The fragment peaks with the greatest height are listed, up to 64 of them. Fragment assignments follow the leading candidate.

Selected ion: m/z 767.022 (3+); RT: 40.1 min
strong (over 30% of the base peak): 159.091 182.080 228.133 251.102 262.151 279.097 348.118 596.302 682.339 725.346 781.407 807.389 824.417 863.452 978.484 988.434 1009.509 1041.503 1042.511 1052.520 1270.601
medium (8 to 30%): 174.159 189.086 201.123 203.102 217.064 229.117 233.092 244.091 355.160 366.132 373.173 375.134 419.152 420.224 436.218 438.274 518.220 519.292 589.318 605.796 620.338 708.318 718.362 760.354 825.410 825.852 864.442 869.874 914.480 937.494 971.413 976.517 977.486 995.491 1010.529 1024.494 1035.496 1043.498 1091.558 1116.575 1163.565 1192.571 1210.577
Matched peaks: 596.302 = y4, 725.346 = y5 +E, 824.417 = y6 +V, 937.494 = y7 +L, 1052.520 = y8 +D, 189.086 = b2 +TS, 518.220 = b5 +QNS, 760.354 = b7 +EL, 988.434 = b9 +NN, 708.318 = y5-NH3, 807.389 = y6-NH3, 1035.496 = y8-NH3, 1163.565 = y9-NH3, 971.413 = b9-NH3, 375.134 = MQD internal
Interpretation: TSQNSELNNMQDLVEDYK[Carbamyl]K
Posterior probability: 75%
Other candidates: TSQNSELNNMQDLVEDYKK[Carbamyl] - 15%
Protein match: Keratin, type II cytoskeletal 2 epidermal (KRT2, P35908) | Position in protein: 248-266 | Precursor neutral mass: 2298.044 Da

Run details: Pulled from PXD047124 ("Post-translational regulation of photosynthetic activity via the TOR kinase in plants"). Species: Nicotiana benthamiana. Sample conditions: material: leaf; treatment: biotin labelling; time: 30 min; extract: streptavidin enrichment of biotinylated proteins. The proteins had been digested by trypsin. How were the spectra acquired? On Q Exactive, using HCD.